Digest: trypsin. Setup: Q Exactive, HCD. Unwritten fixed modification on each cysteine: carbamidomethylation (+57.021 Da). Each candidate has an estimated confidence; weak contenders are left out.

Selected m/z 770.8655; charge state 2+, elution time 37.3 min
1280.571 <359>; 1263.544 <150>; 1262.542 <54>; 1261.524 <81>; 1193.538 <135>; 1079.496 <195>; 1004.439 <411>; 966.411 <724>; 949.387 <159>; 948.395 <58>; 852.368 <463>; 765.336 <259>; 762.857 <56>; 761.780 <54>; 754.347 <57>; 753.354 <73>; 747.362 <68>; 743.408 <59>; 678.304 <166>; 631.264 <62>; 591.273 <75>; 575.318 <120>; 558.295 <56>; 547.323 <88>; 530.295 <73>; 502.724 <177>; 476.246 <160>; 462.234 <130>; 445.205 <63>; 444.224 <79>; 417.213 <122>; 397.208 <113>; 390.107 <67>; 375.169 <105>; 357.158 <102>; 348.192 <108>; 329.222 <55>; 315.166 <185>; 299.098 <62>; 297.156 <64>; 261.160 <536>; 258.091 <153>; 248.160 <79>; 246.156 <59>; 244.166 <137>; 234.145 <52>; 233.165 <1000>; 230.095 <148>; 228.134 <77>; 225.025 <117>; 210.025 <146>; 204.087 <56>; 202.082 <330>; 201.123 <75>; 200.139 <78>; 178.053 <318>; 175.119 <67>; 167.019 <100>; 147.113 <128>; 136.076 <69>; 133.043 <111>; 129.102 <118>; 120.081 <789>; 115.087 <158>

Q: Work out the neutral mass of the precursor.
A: The value is 1539.716 Da, the product of (m/z − 1.00728) and 2.

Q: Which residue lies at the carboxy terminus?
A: Lysine [K].

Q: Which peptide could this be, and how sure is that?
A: FLSNLNSSSDNNTK, 0.99

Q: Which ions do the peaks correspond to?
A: 233.165 [a2], 120.081 [imm. F], 966.411 [y9], 261.160 [b2], 852.368 [y8], 1280.571 [y12], 202.082 [SN internal], 765.336 [y7], 1079.496 [y10], 315.166 [LSN internal], 678.304 [y6], 476.246 [y4], 949.387 [y9-NH3], 1263.544 [y12-NH3], 1193.538 [y11], 462.234 [b4], 147.113 [y1], 575.318 [b5], 129.102 [y1-H2O], 348.192 [b3], 547.323 [a5], 444.224 [b4-H2O], 248.160 [y2], 200.139 [NL-CO internal], 228.134 [NL internal], 201.123 [LS internal], 591.273 [y5], 297.156 [LSN-H2O internal], 445.205 [b4-NH3], 948.395 [y9-H2O], 558.295 [b5-NH3]

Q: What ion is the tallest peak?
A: The identity of the m/z 233.165 peak is a2: the first 2 residues (FL), charge 1+, minus CO.

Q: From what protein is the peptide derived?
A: Serpin domain-containing protein (PLOB_00010097, A0ABN8NEP4), residues 79 to 92.

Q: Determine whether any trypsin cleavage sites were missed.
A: No missed cleavages.